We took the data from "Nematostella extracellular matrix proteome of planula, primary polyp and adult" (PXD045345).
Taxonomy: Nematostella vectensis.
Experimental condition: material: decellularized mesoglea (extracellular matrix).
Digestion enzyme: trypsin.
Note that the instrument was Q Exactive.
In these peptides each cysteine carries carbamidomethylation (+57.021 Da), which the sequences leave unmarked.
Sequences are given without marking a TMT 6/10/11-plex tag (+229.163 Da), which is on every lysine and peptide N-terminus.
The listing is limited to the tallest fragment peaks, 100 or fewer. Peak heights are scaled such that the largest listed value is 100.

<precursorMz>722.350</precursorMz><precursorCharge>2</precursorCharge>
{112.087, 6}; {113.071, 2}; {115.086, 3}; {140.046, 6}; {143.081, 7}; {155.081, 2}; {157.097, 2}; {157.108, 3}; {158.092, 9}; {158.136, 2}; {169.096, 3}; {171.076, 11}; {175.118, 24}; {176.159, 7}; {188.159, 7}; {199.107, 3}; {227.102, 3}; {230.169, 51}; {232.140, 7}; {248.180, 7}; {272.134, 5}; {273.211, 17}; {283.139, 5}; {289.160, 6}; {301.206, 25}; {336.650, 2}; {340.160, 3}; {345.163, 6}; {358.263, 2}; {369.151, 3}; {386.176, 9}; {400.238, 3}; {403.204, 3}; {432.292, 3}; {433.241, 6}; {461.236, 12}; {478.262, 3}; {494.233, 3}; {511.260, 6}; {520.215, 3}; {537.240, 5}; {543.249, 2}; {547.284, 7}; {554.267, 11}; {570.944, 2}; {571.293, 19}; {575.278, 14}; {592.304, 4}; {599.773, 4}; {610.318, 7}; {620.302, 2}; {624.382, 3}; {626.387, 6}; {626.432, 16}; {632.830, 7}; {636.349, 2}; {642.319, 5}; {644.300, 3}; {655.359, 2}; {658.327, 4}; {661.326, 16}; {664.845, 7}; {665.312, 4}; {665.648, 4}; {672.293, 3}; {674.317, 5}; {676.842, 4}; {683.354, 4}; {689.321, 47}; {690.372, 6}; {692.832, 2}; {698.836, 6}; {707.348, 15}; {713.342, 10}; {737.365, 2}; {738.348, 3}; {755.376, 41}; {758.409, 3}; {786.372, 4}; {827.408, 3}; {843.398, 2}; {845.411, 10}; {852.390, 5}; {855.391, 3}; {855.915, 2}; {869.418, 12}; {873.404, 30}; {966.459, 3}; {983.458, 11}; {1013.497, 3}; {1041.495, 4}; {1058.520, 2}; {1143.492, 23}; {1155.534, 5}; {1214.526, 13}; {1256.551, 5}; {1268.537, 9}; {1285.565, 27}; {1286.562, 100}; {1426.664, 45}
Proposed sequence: ACNNPSPANGGR - 99%
Formula: C54[13C]4H95N20[15N]O20S
Theoretical neutral mass: 1442.6887 Da
Intensity explained: 52%
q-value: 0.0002
Organism: Nematostella vectensis
Matched peaks:
112.09  R-NH3 immonium
157.11  y1-H2O
158.09  y1-NH3
169.10  int(PA)
175.12  y1
230.17  whole tag
232.14  y2
272.13  y3-NH3
273.21  a1
283.14  int(PAN)
289.16  y3
301.21  b1
340.16  int(PANG)
386.18  y4-NH3
403.20  y4
433.24  a2
461.24  b2
547.28  a3
554.27  y6-NH3
571.29  y6
575.28  b3
658.33  y7
661.33  a4
672.29  b4-NH3
689.32  b4
713.34  prec-H2O(2+)
737.37  y8-H2O
738.35  y8-NH3
755.38  y8
786.37  b5
845.41  a6
852.39  y9-NH3
855.39  b6-H2O
869.42  y9
873.40  b6
983.46  y10
1013.50  a8
1041.50  b8
1143.49  y11
1155.53  b9